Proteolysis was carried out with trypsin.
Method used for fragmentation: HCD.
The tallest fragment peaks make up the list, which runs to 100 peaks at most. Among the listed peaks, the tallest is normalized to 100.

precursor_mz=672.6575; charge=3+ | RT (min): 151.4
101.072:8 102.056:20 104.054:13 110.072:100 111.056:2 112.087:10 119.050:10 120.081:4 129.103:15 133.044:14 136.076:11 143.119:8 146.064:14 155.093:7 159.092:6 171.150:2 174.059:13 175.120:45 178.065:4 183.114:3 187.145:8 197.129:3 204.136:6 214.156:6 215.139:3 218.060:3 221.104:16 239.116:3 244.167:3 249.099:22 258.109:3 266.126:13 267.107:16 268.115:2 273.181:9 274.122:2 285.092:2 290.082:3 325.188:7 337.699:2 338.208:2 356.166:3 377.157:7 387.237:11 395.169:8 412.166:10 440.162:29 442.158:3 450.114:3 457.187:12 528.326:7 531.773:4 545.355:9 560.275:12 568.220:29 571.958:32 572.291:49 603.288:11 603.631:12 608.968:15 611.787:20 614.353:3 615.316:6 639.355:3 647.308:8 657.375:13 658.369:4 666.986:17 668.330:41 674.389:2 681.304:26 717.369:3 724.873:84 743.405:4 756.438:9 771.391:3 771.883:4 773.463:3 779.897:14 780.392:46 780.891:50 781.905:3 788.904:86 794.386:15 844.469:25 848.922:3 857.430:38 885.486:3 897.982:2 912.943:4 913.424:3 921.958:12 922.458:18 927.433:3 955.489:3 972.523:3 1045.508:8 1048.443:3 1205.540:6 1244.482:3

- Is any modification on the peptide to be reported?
  The answer is yes: acetylation on the N-terminus, carbamidomethylation on C7 and carbamidomethylation on C8.

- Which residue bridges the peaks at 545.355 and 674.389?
  The residue mass of glutamate (E) is 129.043, which matches the gap of 129.034.

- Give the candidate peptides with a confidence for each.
  [Acetyl]-MEHQLLC[Carbamidomethyl]C[Carbamidomethyl]EVETIRR
Assignment confidence: very strong

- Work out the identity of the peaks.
  immonium Q = 101.072 | immonium E = 102.056 | immonium M = 104.054 | immonium H = 110.072 | immonium R-NH3 = 112.087 | immonium C(cam) = 133.044 | a1 = 146.064 | b1 = 174.059 | y1 = 175.120 | internal TI-CO = 187.145 | internal TI-H2O = 197.129 | internal TI = 215.139 | internal EH-CO = 239.116 | internal EH-H2O = 249.099 | internal HQ = 266.126 | internal EH = 267.107 | y4++ = 273.181 | internal LC[Carbamidomethyl] = 274.122 | b2-H2O = 285.092 | internal C[Carbamidomethyl]E = 290.082 | y5++ = 337.699 | internal EHQ-H2O = 377.157 | y6++ = 387.237 | internal EHQ = 395.169 | a3 = 412.166 | b3 = 440.162 | internal C[Carbamidomethyl]C[Carbamidomethyl]E = 450.114 | y4-NH3 = 528.326 | y8++ = 531.773 | y4 = 545.355 | b4 = 568.220 | y13+++ = 571.958 | y13+++ 13C = 572.291 | y9++ = 611.787 | y5-NH3 = 657.375 | precursor-NH3+++ = 666.986 | y10++ = 668.330 | y5 = 674.389 | b5 = 681.304 | y11++ = 724.873 | y6-NH3 = 756.438 | y6 = 773.463 | y12-H2O++ = 779.897 | y12-NH3++ = 780.392 | y12-NH3++ 13C = 780.891 | y12++ = 788.904 | b6 = 794.386 | y13-NH3++ = 848.922 | y13++ = 857.430 | y7-NH3 = 885.486 | y14-H2O++ = 912.943 | y14++ = 921.958 | y14++ 13C = 922.458 | y8-NH3 = 1045.508 | y9-NH3 = 1205.540